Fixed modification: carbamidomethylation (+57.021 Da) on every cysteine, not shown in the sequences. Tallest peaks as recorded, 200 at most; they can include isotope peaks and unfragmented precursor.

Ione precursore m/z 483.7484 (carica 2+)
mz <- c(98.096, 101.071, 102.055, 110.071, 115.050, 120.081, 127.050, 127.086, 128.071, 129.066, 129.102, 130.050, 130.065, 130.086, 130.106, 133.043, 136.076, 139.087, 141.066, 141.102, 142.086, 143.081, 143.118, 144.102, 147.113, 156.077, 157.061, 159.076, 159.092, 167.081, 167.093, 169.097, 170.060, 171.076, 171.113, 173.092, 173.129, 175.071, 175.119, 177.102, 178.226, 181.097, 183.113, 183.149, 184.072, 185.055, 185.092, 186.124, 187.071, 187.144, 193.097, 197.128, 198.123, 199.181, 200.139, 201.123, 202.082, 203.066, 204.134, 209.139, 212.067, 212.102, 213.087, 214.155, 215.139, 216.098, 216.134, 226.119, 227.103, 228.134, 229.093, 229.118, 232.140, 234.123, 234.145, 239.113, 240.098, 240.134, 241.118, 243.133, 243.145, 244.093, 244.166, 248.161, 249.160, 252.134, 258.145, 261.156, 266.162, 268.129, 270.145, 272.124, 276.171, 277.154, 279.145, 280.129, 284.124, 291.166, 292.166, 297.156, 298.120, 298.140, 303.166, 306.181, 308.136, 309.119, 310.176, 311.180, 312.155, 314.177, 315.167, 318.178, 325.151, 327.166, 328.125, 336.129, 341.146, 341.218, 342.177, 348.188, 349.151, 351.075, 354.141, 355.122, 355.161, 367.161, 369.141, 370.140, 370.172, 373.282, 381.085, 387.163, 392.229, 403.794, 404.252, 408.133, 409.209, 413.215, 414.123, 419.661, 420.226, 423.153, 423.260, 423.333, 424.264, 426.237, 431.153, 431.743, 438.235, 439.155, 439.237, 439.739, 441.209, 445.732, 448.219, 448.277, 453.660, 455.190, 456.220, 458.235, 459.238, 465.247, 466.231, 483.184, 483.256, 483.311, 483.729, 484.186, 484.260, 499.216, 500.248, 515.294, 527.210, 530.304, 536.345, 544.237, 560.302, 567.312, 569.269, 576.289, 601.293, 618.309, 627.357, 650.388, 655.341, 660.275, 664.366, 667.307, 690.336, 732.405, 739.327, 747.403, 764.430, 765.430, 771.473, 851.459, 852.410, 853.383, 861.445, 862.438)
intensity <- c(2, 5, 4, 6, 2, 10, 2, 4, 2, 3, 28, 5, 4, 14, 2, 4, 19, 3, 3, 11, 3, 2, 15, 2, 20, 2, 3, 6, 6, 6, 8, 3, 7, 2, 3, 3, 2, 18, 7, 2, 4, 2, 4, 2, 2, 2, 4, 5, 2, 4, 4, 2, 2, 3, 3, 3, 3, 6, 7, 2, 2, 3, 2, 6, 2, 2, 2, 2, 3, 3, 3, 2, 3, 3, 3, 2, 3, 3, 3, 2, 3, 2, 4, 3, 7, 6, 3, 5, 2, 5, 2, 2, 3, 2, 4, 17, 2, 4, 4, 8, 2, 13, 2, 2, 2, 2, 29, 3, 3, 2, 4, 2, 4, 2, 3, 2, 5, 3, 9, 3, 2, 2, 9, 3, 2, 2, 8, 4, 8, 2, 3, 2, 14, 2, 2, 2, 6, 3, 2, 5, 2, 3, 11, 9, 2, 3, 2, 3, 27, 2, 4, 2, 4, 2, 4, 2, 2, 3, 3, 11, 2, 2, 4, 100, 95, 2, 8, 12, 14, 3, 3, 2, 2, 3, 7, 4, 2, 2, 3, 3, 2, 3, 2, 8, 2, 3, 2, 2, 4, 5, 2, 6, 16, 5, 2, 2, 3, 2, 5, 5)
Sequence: N[Deamidated]SNNIIYK
Chance of being right: 98%
Other possibilities: none in contention
Interpreted peaks: 147.113: y1, 310.176: y2, 423.260: y3, 536.345: y4, 650.388: y5, 764.430: y6, 851.459: y7, 426.237: y7++, 203.066: b2, 431.153: b4, 544.237: b5, 129.102: y1-H2O, 130.086: y1-NH3, 292.166: y2-H2O, 747.403: y6-NH3, 185.055: b2-H2O, 414.123: b4-NH3, 527.210: b5-NH3, 175.071: a2, 341.218: int. NII, 342.177: int. NNI, 136.076: imm. Y, 311.180: y2 M+1, 424.264: y3 M+1, 765.430: y6 M+1

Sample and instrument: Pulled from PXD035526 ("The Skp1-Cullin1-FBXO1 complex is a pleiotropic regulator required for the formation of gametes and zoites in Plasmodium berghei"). In terms of species, the sample is from Plasmodium berghei anka. Recorded for this sample: strain: ANKA; extract: anti-HA co-immunoprecipitation.